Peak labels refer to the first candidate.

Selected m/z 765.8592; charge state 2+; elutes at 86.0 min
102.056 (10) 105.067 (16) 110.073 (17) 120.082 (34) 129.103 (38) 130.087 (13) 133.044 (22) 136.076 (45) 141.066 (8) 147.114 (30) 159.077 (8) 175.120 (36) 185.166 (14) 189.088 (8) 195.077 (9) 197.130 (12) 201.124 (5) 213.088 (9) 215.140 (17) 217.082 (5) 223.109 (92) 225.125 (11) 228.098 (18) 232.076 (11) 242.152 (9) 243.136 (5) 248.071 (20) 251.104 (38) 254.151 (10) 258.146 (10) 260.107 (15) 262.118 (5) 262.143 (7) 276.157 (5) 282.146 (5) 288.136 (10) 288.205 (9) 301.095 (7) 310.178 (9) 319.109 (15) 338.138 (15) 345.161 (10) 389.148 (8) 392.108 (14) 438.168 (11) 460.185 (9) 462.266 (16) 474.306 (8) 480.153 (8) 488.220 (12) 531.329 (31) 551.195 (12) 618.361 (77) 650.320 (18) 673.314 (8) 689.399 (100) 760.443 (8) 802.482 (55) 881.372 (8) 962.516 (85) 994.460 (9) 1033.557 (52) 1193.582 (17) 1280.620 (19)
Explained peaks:
y1 +R 175.120
y2 +L 288.205
y4 +SV 474.306
y5 +G 531.329
y6 +S 618.361
y7 +A 689.399
y8 +L 802.482
y9 +C[Carbamidomethyl] 962.516
y10 +A 1033.557
y11 +C[Carbamidomethyl] 1193.582
y12 +S 1280.620
b2 +SY 251.104
b3 +S 338.138
b4-H2O 480.153
b5-H2O 551.195
a2 223.109
internal AS-H2O 141.066
internal AS 159.077
internal C[Carbamidomethyl]A 232.076
internal SC[Carbamidomethyl] 248.071
internal SC[Carbamidomethyl]A 319.109
internal AC[Carbamidomethyl]L 345.161
internal C[Carbamidomethyl]AC[Carbamidomethyl] 392.108
imm C(cam) 133.044
imm Y 136.076
Sequences that fit:
* SYSC[Carbamidomethyl]AC[Carbamidomethyl]LASGSVLR (high, 99%)
Modifications: carbamidomethylation on C4 and carbamidomethylation on C6
Matched intensity: 63%
Bond coverage: 11 of 13
Neutral mass: 1529.704 Da
Order not fixed by the main ion series: S1-Y2, S11-V12

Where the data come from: Organism: Homo sapiens. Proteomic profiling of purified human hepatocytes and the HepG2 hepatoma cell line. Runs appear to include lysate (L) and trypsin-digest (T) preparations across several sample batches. Dissociation method: HCD.